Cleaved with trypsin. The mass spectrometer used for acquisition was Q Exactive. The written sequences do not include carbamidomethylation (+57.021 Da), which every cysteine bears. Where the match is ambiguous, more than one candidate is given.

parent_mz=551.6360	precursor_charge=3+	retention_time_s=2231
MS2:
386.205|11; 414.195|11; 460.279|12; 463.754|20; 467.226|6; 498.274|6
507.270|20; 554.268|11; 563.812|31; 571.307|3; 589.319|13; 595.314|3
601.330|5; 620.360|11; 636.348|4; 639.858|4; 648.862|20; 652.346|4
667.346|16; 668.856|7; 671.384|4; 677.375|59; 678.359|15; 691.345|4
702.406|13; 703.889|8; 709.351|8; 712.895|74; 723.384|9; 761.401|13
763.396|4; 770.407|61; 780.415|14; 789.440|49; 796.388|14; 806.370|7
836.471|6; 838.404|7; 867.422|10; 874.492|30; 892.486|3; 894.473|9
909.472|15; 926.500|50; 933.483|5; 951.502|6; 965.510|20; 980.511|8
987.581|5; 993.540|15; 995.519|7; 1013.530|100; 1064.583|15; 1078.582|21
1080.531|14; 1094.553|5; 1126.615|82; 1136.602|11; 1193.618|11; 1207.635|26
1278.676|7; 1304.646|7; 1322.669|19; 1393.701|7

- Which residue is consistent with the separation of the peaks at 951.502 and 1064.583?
  Observed 113.081, residue mass 113.084, matched to leucine or isoleucine (L/I).

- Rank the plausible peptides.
  LDAGGILSHSIELEAK
Confidence in the match: confident, 99%

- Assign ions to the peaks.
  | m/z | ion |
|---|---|
| 460.279 | y4 |
| 463.754 | y8²⁺ |
| 467.226 | internal-HSIE |
| 507.270 | y9²⁺ |
| 563.812 | y10²⁺ |
| 571.307 | y5-H2O |
| 589.319 | y5 |
| 620.360 | y11²⁺ |
| 639.858 | y12-H2O²⁺ |
| 648.862 | y12²⁺ |
| 668.856 | y13-NH3²⁺ |
| 677.375 | y13²⁺ |
| 702.406 | y6 |
| 703.889 | y14-H2O²⁺ |
| 712.895 | y14²⁺ |
| 761.401 | y15-H2O²⁺ |
| 770.407 | y15²⁺ |
| 789.440 | y7 |
| 909.472 | y8-NH3 |
| 926.500 | y8 |
| 933.483 | b10-H2O |
| 951.502 | b10 |
| 995.519 | y9-H2O |
| 1013.530 | y9 |
| 1064.583 | b11 |
| 1126.615 | y10 |
| 1193.618 | b12 |

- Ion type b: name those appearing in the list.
  b10, b11 and b12.

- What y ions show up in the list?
  y4, y5, y6, y7, y8, y9, y10, y11, y12, y13, y14 and y15.